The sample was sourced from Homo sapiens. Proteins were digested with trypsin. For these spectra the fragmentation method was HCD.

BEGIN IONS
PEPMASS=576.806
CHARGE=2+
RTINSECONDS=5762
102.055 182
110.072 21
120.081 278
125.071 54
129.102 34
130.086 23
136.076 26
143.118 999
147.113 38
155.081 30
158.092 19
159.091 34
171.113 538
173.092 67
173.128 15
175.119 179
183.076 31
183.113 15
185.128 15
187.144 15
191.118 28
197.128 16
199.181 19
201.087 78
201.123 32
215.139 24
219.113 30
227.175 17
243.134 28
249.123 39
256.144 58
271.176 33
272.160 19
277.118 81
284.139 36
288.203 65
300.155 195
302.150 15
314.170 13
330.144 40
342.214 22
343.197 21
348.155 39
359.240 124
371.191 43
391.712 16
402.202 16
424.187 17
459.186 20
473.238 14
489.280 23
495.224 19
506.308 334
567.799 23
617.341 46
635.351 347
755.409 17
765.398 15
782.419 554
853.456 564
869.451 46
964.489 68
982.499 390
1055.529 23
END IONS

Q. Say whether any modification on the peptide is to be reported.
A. Yes. Modification(s): deamidation on Q6.

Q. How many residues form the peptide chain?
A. Its length is 10 residues.

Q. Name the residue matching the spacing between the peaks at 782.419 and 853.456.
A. The gap equals 71.037 and corresponds to alanine (A), which has a residue mass of 71.037.

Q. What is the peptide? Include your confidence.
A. GLEAFQ[+0.9840]FALR, probability 99%

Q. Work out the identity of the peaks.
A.
143.12 → a2
853.46 → y7
782.42 → y6
171.11 → b2
982.50 → y8
635.35 → y5
506.31 → y4
120.08 → Imm-F
300.16 → b3
102.06 → Imm-E
175.12 → y1
359.24 → y3
277.12 → internal FQ[+0.9840]
201.09 → internal EA
964.49 → y8-H2O
173.09 → internal EA-CO
288.20 → y2
371.19 → b4
330.14 → internal EAF-H2O
348.16 → internal EAF
249.12 → internal FQ[+0.9840]-CO
271.18 → y2-NH3
183.08 → internal EA-H2O
219.11 → internal AF
191.12 → internal AF-CO
243.13 → internal LE
215.14 → internal LE-CO
489.28 → y4-NH3
567.80 → precursor-H2O^2
342.21 → y3-NH3
343.20 → a4
495.22 → internal AFQ[+0.9840]F
272.16 → a3
158.09 → y1-NH3
424.19 → internal FQ[+0.9840]F
391.71 → y6^2
185.13 → internal AL
765.40 → y6-NH3
314.17 → internal LEA

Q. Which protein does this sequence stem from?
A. Protein mab-21-like 4 (MAB21L4, Q08AI8), residues 64 to 73.

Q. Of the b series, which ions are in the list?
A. b2, b3 and b4.

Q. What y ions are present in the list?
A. y1, y2, y3, y4, y5, y6, y7 and y8.

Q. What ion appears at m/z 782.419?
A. Assignment for m/z 782.419: y6, i.e. the last 6 residues (FQFALR), charge 1+.